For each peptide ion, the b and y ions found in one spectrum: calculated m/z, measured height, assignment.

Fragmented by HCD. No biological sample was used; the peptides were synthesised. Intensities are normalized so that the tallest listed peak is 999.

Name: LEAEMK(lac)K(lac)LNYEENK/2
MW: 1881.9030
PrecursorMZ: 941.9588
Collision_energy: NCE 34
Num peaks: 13
147.113 303 y(1)
243.134 999 b(2)
261.156 504 y(2)
314.171 454 b(3)
390.198 201 y(3)
443.214 290 b(4)
519.241 278 y(4)
682.304 327 y(5)
796.347 698 y(6)
909.431 837 y(7)
1109.547 667 y(8)
1309.663 324 y(9)
1440.704 269 y(10)

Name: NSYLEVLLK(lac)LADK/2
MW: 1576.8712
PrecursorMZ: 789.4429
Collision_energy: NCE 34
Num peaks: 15
147.113 272 y(1)
202.082 400 b(2)
262.140 240 y(2)
333.177 263 y(3)
365.146 999 b(3)
446.261 429 y(4)
478.230 95 b(4)
607.272 110 b(5)
646.377 493 y(5)
759.461 502 y(6)
872.545 556 y(7)
971.614 540 y(8)
1100.656 670 y(9)
1213.740 440 y(10)
1376.804 164 y(11)

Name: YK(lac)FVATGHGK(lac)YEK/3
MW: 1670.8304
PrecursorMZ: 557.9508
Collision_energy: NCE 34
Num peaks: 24
147.113 506 y(1)
256.131 88 b(3)^2
276.155 177 y(2)
341.184 67 b(5)^2
364.187 574 b(2)
417.211 319 y(6)^2
420.219 63 b(7)^2
439.219 161 y(3)
445.722 173 y(7)^2
496.246 222 y(8)^2
511.255 186 b(3)
531.764 472 y(9)^2
581.299 231 y(10)^2
639.335 69 y(4)
654.833 319 y(11)^2
696.356 553 y(5)
754.891 74 y(12)^2
833.415 242 y(6)
839.430 137 b(7)
890.437 482 y(7)
991.484 468 y(8)
1033.510 71 b(9)
1062.521 999 y(9)
1161.590 233 y(10)

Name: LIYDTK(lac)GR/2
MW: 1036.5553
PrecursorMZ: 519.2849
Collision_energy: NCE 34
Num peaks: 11
175.119 63 y(1)
227.175 114 b(2)
232.140 27 y(2)
267.156 2 y(4)^2
390.239 3 b(3)
406.201 7 y(6)^2
432.257 31 y(3)
533.304 267 y(4)
648.331 237 y(5)
811.394 999 y(6)
924.479 78 y(7)

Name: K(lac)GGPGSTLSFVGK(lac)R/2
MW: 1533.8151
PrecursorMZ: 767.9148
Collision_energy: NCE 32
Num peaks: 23
175.119 871 y(1)
258.145 330 b(2)
315.166 999 b(3)
375.235 65 y(2)
412.219 176 b(4)
432.257 459 y(3)
469.241 88 b(5)
531.325 369 y(4)
552.290 205 b(11)^2
556.273 79 b(6)
610.835 267 y(11)^2
639.346 491 y(12)^2
678.393 179 y(5)
765.425 861 y(6)
770.404 27 b(8)
878.509 422 y(7)
979.557 544 y(8)
1066.589 148 y(9)
1103.573 174 b(11)
1123.611 257 y(10)
1220.663 437 y(11)
1277.685 279 y(12)
1334.706 307 y(13)

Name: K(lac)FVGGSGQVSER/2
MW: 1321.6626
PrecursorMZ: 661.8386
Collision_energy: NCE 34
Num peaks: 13
175.119 339 y(1)
304.162 28 y(2)
348.192 366 b(2)
391.194 74 y(3)
447.260 209 b(3)
490.262 44 y(4)
561.303 53 b(5)
675.342 82 y(6)
762.374 55 y(7)
819.396 221 y(8)
876.417 999 y(9)
975.485 967 y(10)
1122.554 238 y(11)

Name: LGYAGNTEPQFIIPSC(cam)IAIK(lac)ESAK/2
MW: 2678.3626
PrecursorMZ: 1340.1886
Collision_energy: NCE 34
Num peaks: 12
147.113 81 y(1)
218.150 49 y(2)
305.182 320 y(3)
334.176 242 b(3)
405.213 170 b(4)
434.225 244 y(4)
576.278 76 b(6)
634.341 999 y(5)
747.425 391 y(6)
806.368 79 b(8)
818.462 497 y(7)
931.546 108 y(8)

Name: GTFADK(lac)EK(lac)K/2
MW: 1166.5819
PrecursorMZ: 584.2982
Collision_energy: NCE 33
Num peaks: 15
147.113 270 y(1)
159.076 139 b(2)
306.145 80 b(3)
338.697 10 y(4)^2
347.229 479 y(2)
377.182 36 b(4)
396.211 28 y(5)^2
431.729 42 y(6)^2
476.271 178 y(3)
505.264 106 y(7)^2
676.388 402 y(4)
791.415 814 y(5)
862.452 999 y(6)
1009.520 377 y(7)
1021.484 21 b(8)

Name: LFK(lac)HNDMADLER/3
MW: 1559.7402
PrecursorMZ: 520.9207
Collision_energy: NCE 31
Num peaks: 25
175.119 768 y(1)
209.126 45 y(3)^2
261.160 218 b(2)
302.158 30 y(5)^2
304.162 197 y(2)
356.692 74 b(5)^2
414.206 859 b(6)^2
417.246 648 y(3)
425.192 69 y(7)^2
482.214 30 y(8)^2
515.245 207 b(8)^2
532.273 703 y(4)
550.743 462 y(9)^2
572.758 44 b(9)^2
598.335 124 b(4)
603.310 999 y(5)
650.801 417 y(10)^2
724.335 394 y(11)^2
734.350 334 y(6)
827.405 262 b(6)
849.377 130 y(7)
963.420 332 y(8)
1029.482 38 b(8)
1100.479 91 y(9)
1144.509 22 b(9)

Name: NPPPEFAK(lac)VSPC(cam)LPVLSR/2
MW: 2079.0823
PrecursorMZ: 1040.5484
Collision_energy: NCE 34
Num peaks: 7
175.119 999 y(1)
212.103 402 b(2)
262.151 189 y(2)
309.156 539 b(3)
375.235 152 y(3)
571.356 774 y(5)
1139.573 135 b(10)

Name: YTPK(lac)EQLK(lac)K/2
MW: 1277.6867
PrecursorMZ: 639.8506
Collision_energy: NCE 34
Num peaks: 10
147.113 136 y(1)
265.118 153 b(2)
347.229 203 y(2)
460.313 60 y(3)
507.795 999 y(7)^2
558.319 29 y(8)^2
588.372 60 y(4)
717.414 170 y(5)
917.530 177 y(6)
1014.583 649 y(7)

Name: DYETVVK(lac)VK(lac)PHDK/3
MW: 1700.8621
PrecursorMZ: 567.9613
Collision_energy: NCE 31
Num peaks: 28
147.113 217 y(1)
248.629 20 y(4)^2
262.140 164 y(2)
279.098 448 b(2)
348.687 21 y(5)^2
398.222 48 y(6)^2
399.199 183 y(3)
408.140 112 b(3)
454.224 4 b(7)^2
496.251 999 y(4)
498.280 192 y(7)^2
503.758 15 b(8)^2
509.188 24 b(4)
547.814 340 y(8)^2
597.348 96 y(9)^2
608.256 39 b(5)
647.872 122 y(10)^2
652.343 3 b(10)^2
696.367 455 y(5)
707.325 66 b(6)
712.393 95 y(11)^2
778.386 18 b(12)^2
793.925 6 y(12)^2
795.436 461 y(6)
995.552 405 y(7)
1094.620 310 y(8)
1193.689 43 y(9)
1294.737 5 y(10)

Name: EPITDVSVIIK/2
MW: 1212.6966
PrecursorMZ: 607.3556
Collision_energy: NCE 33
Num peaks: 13
147.113 261 y(1)
227.103 83 b(2)
260.197 260 y(2)
340.187 14 b(3)
373.281 252 y(3)
437.766 19 y(8)^2
472.349 85 y(4)
542.834 49 y(10)^2
559.381 361 y(5)
658.450 348 y(6)
773.477 570 y(7)
874.524 999 y(8)
987.608 220 y(9)